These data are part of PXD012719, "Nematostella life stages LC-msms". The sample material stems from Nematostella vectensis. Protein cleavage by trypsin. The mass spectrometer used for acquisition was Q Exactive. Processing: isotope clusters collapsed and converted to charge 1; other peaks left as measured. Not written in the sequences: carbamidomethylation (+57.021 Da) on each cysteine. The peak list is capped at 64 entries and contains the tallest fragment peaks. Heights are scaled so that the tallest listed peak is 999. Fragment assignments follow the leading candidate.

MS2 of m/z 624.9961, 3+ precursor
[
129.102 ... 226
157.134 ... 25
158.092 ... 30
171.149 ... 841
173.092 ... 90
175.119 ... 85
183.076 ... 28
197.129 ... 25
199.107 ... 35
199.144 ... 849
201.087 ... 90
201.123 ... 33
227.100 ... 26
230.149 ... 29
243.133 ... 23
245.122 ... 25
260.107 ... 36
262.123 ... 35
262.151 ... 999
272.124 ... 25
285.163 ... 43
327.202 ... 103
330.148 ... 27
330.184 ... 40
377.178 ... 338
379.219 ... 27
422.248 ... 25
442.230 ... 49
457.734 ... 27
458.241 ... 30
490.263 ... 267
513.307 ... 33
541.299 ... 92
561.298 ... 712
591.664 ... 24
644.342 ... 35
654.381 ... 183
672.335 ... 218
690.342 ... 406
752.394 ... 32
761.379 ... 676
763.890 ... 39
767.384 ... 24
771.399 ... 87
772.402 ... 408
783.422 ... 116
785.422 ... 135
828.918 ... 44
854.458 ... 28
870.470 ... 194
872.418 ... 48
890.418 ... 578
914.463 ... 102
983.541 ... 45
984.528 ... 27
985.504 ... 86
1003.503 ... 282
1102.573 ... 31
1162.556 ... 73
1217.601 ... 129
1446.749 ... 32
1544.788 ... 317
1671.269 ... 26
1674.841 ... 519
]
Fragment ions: 158.092 is y1-NH3, 171.149 is a2, 173.092 is int(EA-CO), 175.119 is y1, 183.076 is int(EA-H2O), 199.107 is int(PT), 199.144 is b2, 201.087 is int(EA), 230.149 is int(TK), 243.133 is int(IE), 245.122 is y2-NH3, 262.151 is y2, 272.124 is int(AEA), 327.202 is int(PTK), 330.148 is int(MPT), 330.184 is b3, 377.178 is y3, 442.230 is int(PTKD), 458.241 is int(MPTK), 490.263 is y4, 541.299 is int(PTKDV), 561.298 is y5, 654.381 is int(PTKDVI), 672.335 is y6-H2O, 690.342 is y6, 761.379 is y7, 763.890 is y14-NH3^2, 772.402 is y14^2, 828.918 is y15-H2O^2, 870.470 is b8, 872.418 is y8-H2O, 890.418 is y8, 1003.503 is y9, 1102.573 is y10, 1217.601 is y11, 1446.749 is y13, 1674.841 is y15
Leading candidate: VVMPTKDVIEAEAIDSR (confidence 0.99)
Chemical formula: C80H137N21O28S; Monoisotopic mass: 1871.9663 Da; Precursor mass error: +0.1 ppm; Bond coverage: 14 of 16; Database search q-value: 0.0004